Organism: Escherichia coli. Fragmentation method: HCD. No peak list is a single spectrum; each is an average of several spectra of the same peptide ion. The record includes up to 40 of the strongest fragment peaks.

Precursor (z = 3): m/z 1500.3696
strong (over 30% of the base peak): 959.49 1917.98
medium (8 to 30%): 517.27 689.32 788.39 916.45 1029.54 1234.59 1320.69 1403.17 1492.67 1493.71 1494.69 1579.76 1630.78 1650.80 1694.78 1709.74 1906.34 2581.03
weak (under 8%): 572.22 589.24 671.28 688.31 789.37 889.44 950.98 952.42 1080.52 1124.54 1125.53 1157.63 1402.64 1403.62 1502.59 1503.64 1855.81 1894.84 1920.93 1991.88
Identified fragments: y18++ at 959.49, y18+ at 1917.98, y4+ at 517.27, y11+ at 1320.69, y6+ at 689.32, y9+ at 1029.54, y8+ at 916.45, p-NH3+++ at 1494.69, y7+ at 788.39, b15+ at 1579.76, y26++ at 1403.17, y15+ at 1650.80, b16+ at 1694.78, y18-NH3++ at 950.98, y22++ at 1124.54, b8+ at 789.37, b7-NH3+ at 671.28, b6+ at 589.24, b6-NH3+ at 572.22, b7+ at 688.31, y10+ at 1157.63, b10+ at 1080.52, b9+ at 952.42, b38++ at 1991.88
Matches:
#1 SQGNMAVTYKPLSDSDWQ(+0.98)ELGASDPGLASGDYKLQVGDLDNR - 90%
Calculated monoisotopic mass: 4498.0871 Da; Share of listed intensity explained: 71%